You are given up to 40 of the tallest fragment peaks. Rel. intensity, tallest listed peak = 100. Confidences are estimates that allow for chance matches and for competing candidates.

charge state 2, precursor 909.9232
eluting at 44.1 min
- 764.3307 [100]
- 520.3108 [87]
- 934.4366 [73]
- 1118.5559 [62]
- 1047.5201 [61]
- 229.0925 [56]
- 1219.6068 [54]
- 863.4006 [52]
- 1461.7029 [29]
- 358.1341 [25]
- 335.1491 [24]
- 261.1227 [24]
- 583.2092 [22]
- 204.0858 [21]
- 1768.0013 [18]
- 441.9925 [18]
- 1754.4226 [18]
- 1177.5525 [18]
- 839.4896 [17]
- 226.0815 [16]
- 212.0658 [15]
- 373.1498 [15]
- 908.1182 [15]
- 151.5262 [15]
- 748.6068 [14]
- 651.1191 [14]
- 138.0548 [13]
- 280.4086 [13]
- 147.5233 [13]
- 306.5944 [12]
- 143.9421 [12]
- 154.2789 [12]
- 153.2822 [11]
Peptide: NNENQTALAVTQAEC(cam)R (confidence 99%)
Chemical formula: C71H119N25O29S
Monoisotopic mass: 1817.8326 Da
Precursor error: -0.4 ppm
Share of listed intensity explained: 59%
Bonds covered: 9 of 15
Taxon: Sparus aurata
Precursor neutral mass: 1817.832 Da
Residues the ladder does not order: N4-Q5, T11-E14, C15-R16
Fragment ions:
212.07	b2-NH3
229.09	b2
335.15	y2
358.13	b3
583.21	b5-NH3
764.33	y6
863.40	y7
934.44	y8
1047.52	y9
1118.56	y10
1219.61	y11
1461.70	y13

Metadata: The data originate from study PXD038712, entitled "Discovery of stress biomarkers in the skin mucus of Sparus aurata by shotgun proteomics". Sampled organism(s): Sparus aurata. Experimental condition: material: skin mucus; treatment: hypoxia. Digestion protease: trypsin. Analysis was carried out on Q Exactive.